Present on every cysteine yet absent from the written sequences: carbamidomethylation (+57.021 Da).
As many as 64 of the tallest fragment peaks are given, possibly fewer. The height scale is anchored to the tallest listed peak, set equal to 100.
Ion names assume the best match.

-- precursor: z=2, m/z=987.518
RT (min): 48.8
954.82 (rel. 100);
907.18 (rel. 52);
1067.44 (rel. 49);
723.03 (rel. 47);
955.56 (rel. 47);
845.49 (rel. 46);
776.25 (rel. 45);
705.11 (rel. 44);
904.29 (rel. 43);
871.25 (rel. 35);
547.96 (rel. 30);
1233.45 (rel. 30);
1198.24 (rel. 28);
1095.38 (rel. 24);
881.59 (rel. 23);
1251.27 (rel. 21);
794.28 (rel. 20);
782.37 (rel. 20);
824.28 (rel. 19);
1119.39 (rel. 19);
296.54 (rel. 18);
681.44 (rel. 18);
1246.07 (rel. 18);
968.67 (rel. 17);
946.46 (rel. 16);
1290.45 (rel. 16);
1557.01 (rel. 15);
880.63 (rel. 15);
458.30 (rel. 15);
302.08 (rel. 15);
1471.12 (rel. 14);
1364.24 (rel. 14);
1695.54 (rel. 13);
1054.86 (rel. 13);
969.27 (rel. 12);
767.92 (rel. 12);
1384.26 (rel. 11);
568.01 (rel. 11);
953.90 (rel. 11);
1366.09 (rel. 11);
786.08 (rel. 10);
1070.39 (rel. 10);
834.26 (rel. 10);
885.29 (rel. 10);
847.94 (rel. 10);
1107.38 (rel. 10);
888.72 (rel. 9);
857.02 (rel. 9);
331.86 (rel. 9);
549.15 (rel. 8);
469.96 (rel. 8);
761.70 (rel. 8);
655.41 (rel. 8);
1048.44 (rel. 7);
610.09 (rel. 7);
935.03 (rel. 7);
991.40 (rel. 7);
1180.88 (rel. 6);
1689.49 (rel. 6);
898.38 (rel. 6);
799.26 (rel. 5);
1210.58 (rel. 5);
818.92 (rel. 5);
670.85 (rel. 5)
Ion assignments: y3 at 331.86 | y9 at 904.29 | y10 at 1067.44 | y12 at 1251.27 | y13 at 1364.24 | y16 at 1689.49 | y16++ at 845.49 | b7 at 610.09 | b8 at 723.03 | b9 at 794.28 | b10 at 907.18 | b11 at 1070.39 | b12 at 1198.24 | b14 at 1384.26 | y12-H2O at 1233.45 | b8-H2O at 705.11 | b18-H2O at 1695.54 | y8 or b9-H2O at 776.25
Peptide call: GGGIPDLIAIYQDASGNAKN, probability 90%
Mods: none
Chemical formula: C85H136N24O30
Bond coverage: 9 of 19
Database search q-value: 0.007
Neutral mass: 1973.021 Da
Specificity: one end was not made by the enzyme
Residues the ladder does not order: G1-I4, P5-L7, D13-A14, S15-N17, A18-N20

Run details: Proteolysis was carried out with trypsin. The fragmentation method was CID, and the measurements were made on LTQ Orbitrap. Fragment m/z values are accurate only to about 0.5.